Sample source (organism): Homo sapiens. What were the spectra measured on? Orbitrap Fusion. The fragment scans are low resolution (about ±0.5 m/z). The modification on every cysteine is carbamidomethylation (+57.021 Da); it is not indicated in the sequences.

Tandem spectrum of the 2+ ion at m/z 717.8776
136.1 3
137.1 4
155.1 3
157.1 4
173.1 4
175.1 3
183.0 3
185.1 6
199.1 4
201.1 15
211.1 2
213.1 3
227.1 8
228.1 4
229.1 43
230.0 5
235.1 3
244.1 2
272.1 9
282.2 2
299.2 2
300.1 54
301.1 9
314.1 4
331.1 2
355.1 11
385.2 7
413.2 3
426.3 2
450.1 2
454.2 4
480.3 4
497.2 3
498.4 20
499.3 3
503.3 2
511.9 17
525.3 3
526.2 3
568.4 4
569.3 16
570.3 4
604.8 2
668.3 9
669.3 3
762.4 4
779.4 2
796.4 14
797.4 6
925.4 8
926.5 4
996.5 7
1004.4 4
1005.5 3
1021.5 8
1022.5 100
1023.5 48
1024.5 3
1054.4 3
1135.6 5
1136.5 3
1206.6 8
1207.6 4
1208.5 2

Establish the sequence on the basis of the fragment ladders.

Precursor neutral mass is 1433.741 Da (m/z 717.8776, charge state 2+).

For the y series, read from the C-terminus and start from water plus a proton (19.018):
y(n) 185.1: +166.1 = a gap, left open
y(n) 498.4: +313.3 = a gap, left open
y(n) 569.3: +70.9 = A
y(n) 668.3: +99.0 = V
y(n) 796.4: +128.1 = K/Q
y(n) 925.4: +129.0 = E
y(n) 1022.5: +97.1 = P
y(n) 1206.6: +184.1 = possibly A + L/I, or P + S
From the last y ion to the whole peptide (MH+): 228.1 = possibly D + L/I, or E + V, or M + P, or N + N

We read the b series from the N-terminus, starting from a proton (1.007):
b2 229.1: +228.1 = possibly D + L/I, or E + V, or M + P, or N + N
b3 300.1: +71.0 = A
b4 413.2: +113.1 = L/I

What the steps support is [gap 228.1]ALPE(K/Q)VA[gap 313.3][gap 166.1]; they leave the rest open. Any L could be I.

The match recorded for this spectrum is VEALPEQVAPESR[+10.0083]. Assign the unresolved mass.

VE weighs 228.111, for the gap of 228.1.
PES weighs 313.127, for the gap of 313.3.
R[+10.0083] weighs 166.109, for the gap of 166.1.
Whole peptide: calculated 1433.739 Da, measured 1433.741.

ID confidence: near certain
Interpreted peaks: y9 = 1022.5 | b3 = 300.1 | y9 isotope = 1023.5 | b2 = 229.1 | y4 = 498.4 | y9 2+ = 511.9 | y5 = 569.3 | a2 = 201.1 | y7 = 796.4 | y6 = 668.3 | y2 or a3 = 272.1 | y11 = 1206.6 | y8 = 925.4 | a4 = 385.2 | y1 = 185.1 | y7 isotope = 797.4 | y11 isotope = 1207.6 | y9-H2O = 1004.4 | y8 isotope = 926.5 | y4-H2O = 480.3 | y5 isotope = 570.3 | y10 2+ = 568.4 | y4 isotope = 499.3 | y6 isotope = 669.3 | b4 = 413.2 | y7-NH3 = 779.4 | b2-H2O = 211.1 | b3-H2O = 282.2